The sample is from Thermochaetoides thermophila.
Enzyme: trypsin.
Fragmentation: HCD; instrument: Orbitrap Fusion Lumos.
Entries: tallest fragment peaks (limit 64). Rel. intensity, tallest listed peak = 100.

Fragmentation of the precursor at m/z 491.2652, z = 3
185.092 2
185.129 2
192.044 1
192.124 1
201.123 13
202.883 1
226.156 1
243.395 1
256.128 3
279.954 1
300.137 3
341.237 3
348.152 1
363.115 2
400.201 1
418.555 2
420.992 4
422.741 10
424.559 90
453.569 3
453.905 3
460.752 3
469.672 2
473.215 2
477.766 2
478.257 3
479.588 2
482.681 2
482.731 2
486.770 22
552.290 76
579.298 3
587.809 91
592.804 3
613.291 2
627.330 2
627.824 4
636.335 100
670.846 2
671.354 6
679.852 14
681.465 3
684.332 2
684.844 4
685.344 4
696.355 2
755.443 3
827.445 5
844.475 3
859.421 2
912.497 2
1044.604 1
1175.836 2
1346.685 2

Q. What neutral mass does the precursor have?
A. The expression (m/z − 1.00728) × 3 evaluates to 1470.774 Da.

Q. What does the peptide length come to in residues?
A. Its length is 14 residues.

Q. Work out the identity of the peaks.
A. 844.48 is y8, 422.74 is y8 2+, 486.77 is y9 2+ +Q, 552.29 is y10 2+ +M, 587.81 is y11 2+ +A, 636.34 is y12 2+ +P, 424.56 is y12 3+, 679.85 is y13 2+ +S, 453.57 is y13 3+, 201.12 is b2 +LS, 671.35 is y6-NH3, 827.45 is y8-NH3, 477.77 is y9-H2O 2+, 478.26 is y9-NH3 2+, 579.30 is y11-NH3 2+, 627.33 is y12-H2O 2+, 627.82 is y12-NH3 2+, 670.85 is y13-H2O 2+, 185.09 is internal-SP, 256.13 is internal-SPA, 300.14 is internal-PAM, 453.91 is y13 3+ isotope

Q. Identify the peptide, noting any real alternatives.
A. LSPAMQGVAARQSR [very high, 99%]